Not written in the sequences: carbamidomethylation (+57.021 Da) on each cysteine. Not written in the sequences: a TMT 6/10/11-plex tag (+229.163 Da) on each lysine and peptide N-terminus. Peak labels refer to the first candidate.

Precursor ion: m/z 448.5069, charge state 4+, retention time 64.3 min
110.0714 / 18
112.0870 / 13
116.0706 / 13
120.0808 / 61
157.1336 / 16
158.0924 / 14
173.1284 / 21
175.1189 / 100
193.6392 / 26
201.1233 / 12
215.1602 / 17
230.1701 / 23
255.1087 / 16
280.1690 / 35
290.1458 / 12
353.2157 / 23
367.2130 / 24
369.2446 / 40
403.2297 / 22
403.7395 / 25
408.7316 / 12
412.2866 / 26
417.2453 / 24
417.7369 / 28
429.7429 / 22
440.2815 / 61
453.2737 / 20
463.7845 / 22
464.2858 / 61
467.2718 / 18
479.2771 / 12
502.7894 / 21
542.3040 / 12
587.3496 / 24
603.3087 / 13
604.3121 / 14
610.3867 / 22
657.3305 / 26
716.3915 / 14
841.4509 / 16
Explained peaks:
175.12,y1
290.15,y2
403.23,y3
280.17,y4^2+
429.74,y7^2+
479.28,y8^2+
193.64,b1^2+
367.21,b4^2+
417.74,b5^2+
467.27,b6^2+
502.79,b7^2+
158.09,y1-17
542.30,y4-17
657.33,y5-17
841.45,y7-17
440.28,b2-17
587.35,b3-17
716.39,b4-17
408.73,b5-18^2+
173.13,internal TV-28
201.12,internal TV
112.09,imm(R-17)
120.08,imm(F)
230.17,whole tag
Plausible peptides:
1. RAFETVAIDRLDR [60%]
2. RAFETVALDRLDR [35%]

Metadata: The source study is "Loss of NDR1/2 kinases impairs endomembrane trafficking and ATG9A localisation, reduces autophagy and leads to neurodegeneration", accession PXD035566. This one is from Mus musculus. The study asks how loss of the kinases NDR1 and NDR2 in neurons affects brain proteostasis, endocytosis and autophagy. Hippocampi from five neuron-specific Ndr1/2 double knockout mice and five control littermates at postnatal day 20 were TMT 10-plex labelled and analysed for total proteome and phosphoproteome. Only two runs are deposited: one high-pH fraction of the total proteome acquired with two fragmentation methods. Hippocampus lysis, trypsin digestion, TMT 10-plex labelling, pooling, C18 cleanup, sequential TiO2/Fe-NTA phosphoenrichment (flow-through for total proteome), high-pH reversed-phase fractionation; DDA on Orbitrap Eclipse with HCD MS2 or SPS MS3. Experimental condition: strain: C57BL/6J background; material: hippocampus; time: postnatal day 20; extract: total proteome (phospho-enrichment flow-through), high-pH reversed-phase fraction; tmt mix: 5 control and 5 Ndr1/2 double knockout hippocampi; fraction: high-pH fraction 4. Cleaved with trypsin. Fragmentation by HCD; spectra measured on Orbitrap Eclipse.